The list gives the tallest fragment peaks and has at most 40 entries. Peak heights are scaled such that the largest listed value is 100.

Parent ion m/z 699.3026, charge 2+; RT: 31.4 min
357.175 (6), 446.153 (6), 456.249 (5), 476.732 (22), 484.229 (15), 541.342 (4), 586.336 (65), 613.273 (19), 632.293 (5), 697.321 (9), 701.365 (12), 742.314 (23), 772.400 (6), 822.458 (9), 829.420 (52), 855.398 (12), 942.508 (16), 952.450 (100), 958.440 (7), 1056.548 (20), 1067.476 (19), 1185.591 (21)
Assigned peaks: y3 484.229, y4 613.273, y5 742.314, y6 855.398, y7 952.450, y7^2 476.732, y8 1067.476, b5 446.153
Candidate: ADGSDPLEEYC[+71.0371]K [75%]; or another sequence or form [25%]
Neutral mass: 1396.591 Da

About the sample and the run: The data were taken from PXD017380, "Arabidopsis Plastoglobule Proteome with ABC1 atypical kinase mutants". Species: Arabidopsis thaliana. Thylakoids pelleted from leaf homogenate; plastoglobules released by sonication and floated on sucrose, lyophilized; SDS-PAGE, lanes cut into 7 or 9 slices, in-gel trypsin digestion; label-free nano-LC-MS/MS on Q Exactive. Proteolysis was carried out with trypsin. Tandem mass spectra were obtained on Q Exactive.